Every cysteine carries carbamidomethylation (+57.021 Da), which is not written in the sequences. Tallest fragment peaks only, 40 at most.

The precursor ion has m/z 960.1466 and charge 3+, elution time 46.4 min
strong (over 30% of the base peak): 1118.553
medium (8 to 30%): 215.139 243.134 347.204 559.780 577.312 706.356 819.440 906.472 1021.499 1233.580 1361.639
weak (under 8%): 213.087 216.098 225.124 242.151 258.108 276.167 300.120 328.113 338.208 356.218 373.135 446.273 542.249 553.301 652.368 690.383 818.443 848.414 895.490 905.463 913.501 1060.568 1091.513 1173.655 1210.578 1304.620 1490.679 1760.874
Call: ELIQSVKDFLSQEGADPDSIEMVATR [99%]
Modified residues: none | Share of listed intensity explained: 94% | Bond coverage: 18 of 25 | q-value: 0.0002 | Residues the ladder does not order: E1-L2, Q4-D8, S11-Q12, T25-R26
Annotation:
213.09: DP internal
215.14: a2
216.10: QS internal
225.12: b2-H2O
242.15: IQ internal
243.13: b2
258.11: QE internal
276.17: y2
300.12: PDS internal
328.11: DPD internal
338.21: b3-H2O
347.20: y3
356.22: b3
373.14: EGAD internal
446.27: y4
542.25: PDSIE internal
553.30: b5-H2O
559.78: y10²⁺
577.31: y5
652.37: b6-H2O
706.36: y6
819.44: y7
895.49: b8-H2O
906.47: y8
913.50: b8
1021.50: y9
1060.57: b9
1118.55: y10
1173.66: b10
1233.58: y11
1304.62: y12
1361.64: y13
1490.68: y14
1760.87: b16

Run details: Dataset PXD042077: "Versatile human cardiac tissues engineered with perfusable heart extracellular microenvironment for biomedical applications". The sample material stems from Sus scrofa domesticus. Proteins were cut into peptides with trypsin. Fragmentation: HCD; instrument: Q Exactive HF.